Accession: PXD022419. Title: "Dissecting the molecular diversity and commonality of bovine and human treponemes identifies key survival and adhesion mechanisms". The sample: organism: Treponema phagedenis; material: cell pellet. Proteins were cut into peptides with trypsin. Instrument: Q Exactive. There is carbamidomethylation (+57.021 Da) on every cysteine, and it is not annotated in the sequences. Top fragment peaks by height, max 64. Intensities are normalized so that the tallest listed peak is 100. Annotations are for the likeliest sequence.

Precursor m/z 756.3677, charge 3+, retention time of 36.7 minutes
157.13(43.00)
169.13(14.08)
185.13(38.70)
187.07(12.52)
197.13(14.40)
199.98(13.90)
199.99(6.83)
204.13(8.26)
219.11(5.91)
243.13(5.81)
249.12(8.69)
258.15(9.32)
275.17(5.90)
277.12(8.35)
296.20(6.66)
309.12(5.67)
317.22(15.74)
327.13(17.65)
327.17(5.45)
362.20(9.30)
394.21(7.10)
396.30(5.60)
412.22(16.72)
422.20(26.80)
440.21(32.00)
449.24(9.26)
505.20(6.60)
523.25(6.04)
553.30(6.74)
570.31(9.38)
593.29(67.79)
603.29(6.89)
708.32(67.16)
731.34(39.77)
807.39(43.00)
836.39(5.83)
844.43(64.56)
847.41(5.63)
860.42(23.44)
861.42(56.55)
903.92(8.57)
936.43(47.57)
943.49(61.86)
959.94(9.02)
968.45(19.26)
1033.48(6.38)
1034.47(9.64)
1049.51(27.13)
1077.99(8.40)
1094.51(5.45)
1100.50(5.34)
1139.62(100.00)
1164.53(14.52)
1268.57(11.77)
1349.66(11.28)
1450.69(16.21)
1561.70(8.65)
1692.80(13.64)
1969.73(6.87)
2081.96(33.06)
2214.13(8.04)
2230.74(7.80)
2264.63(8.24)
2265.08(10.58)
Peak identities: 593.29 (y_6) | 708.32 (y_7) | 936.43 (y_9) | 157.13 (a_2) | 807.39 (y_8) | 185.13 (b_2) | 1049.51 (y_10) | 968.45 (y_18^2) | 1450.69 (y_14) | 1164.53 (y_11) | 1692.80 (y_16) | 1349.66 (y_13) | 258.15 (y_2-NH3) | 362.20 (y_3) | 449.24 (y_4) | 959.94 (y_18-NH3^2) | 903.92 (y_17^2) | 505.20 (int FENN) | 1033.48 (y_19-NH3^2) | 275.17 (y_2)
Possible sequences:
  IAFENNQTGKDIEVDGSSSQK - confident, 99%
PTMs: none; Elemental formula: C94H151N27O38; Mass error: +4.4 ppm; Explained intensity: 39%; Bond coverage: 15 of 20; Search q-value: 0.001; Termini: one end was not made by the enzyme